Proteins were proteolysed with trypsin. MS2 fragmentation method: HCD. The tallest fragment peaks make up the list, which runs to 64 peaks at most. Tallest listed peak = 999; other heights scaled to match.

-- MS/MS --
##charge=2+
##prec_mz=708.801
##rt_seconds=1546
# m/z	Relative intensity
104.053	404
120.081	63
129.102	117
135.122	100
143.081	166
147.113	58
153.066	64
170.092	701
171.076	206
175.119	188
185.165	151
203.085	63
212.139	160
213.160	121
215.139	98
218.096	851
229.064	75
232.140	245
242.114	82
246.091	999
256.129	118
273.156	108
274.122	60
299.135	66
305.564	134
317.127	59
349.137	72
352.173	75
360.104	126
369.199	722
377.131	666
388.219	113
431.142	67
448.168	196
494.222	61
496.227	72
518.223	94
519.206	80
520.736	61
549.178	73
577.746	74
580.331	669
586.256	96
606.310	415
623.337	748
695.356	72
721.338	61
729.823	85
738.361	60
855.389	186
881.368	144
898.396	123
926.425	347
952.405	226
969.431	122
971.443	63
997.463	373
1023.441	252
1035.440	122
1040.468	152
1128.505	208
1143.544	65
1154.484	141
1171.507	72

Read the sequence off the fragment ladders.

Converting the precursor at m/z 708.801 (2+) to neutral mass gives 1415.587 Da.

The y-ion series, read from the C-terminus, with a start of 19.018 (water plus a proton):
y1 175.119: +156.101 = R
y2 232.140: +57.021 = G
y3 369.199: +137.059 = H
y? 623.337: +254.138 = an open gap
y? 738.361: +115.024 = D
y? 898.396: +160.035 = C(+57.02)
y? 969.431: +71.035 = A
y? 1040.468: +71.037 = A
y? 1171.507: +131.039 = M
Subtract the last y ion from the whole peptide (MH+): 245.09 = a gap consistent with M + N

The b ladder begins at 1.007 (a proton) and is read from the N-terminus:
b2 246.091: +245.084 = a gap consistent with M + N
b3 377.131: +131.040 = M
b4 448.168: +71.037 = A
b5 519.206: +71.038 = A

Together the steps give {245.084}MAAC[Carbamidomethyl]D{254.138}HGR, with each open stretch written as its mass.

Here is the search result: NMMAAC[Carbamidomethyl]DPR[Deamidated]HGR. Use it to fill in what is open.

245.084: NM, 245.083 by calculation
254.138: PR[Deamidated], 254.138 by calculation
The peptide's calculated mass is 1415.586 Da.

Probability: 90%
Peaks accounted for: imm. M = 104.053, int. AA = 143.081, y1 = 175.119, int. MA = 203.085, a2 = 218.096, b2-NH3 = 229.064, y2 = 232.140, b2 = 246.091, int. MAA = 274.122, a3 = 349.137, y3-NH3 = 352.173, b3-NH3 = 360.104, y3 = 369.199, b3 = 377.131, b4-NH3 = 431.142, b4 = 448.168, b5 = 519.206, y9++ = 520.736, y10-NH3++ = 577.746, y10++ = 586.256, y5-NH3 = 606.310, y5 = 623.337, y6-NH3 = 721.338, y6 = 738.361, y7-NH3 = 881.368, y7 = 898.396, y8-NH3 = 952.405, y8 = 969.431, y9-NH3 = 1023.441, y9 = 1040.468, y10-NH3 = 1154.484, y10 = 1171.507